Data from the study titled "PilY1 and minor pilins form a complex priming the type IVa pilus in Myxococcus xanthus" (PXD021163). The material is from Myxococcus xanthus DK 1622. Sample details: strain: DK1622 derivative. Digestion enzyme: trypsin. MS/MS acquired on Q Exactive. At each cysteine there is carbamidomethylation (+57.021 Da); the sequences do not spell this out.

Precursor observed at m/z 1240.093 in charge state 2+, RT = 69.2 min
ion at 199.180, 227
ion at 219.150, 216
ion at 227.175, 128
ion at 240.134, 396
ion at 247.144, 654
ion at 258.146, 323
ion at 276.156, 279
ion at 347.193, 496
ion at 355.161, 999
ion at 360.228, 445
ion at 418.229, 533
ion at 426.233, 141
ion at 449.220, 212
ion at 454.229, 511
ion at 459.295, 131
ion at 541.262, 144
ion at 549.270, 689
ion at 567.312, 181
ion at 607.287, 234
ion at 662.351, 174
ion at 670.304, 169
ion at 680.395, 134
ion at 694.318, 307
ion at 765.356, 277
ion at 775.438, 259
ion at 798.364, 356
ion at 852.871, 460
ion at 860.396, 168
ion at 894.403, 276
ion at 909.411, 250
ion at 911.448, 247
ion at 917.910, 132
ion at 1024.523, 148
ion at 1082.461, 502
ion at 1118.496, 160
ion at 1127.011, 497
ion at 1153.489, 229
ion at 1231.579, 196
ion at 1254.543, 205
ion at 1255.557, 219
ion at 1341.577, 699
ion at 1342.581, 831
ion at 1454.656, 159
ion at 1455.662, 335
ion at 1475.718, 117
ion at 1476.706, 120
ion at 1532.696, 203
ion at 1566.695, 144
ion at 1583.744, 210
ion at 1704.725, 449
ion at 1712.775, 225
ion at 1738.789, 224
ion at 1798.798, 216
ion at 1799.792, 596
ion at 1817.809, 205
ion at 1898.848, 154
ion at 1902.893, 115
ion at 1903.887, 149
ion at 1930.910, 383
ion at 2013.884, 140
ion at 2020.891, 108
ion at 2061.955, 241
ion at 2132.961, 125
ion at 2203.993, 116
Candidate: FVIVADDEDRENEGDLIMAAEK (confidence 90%)
Modified residues: none | Elemental formula: C105H167N27O40S | Calculated mass: 2478.1584 Da | Intensity explained: 45% | From protein: 3,4-dihydroxy-2-butanone 4-phosphate synthase (ribBA, Q1D6W6) | Protein positions: 22-43 | Taxon: Myxococcus xanthus
Ions assigned: y5 (549.270) | b2 (247.144) | b16-H2O (1799.792) | y4 (418.229) | y3 (347.193) | b15++ (852.871) | b15 (1704.725) | b3 (360.228) | b17 (1930.910) | y2-H2O (258.146) | y2 (276.156) | y7 (775.438) | b16++ (909.411) | b18 (2061.955) | int(LI-CO) (199.180) | a2 (219.150) | b16 (1817.809) | b13 (1532.696) | precursor-NH3++ (1231.579) | y6 (662.351) | y15++ (860.396) | y16++ (917.910) | b4 (459.295) | int(LI) (227.175) | b19 (2132.961) | y13 (1475.718) | b20 (2203.993) | y18 (2020.891)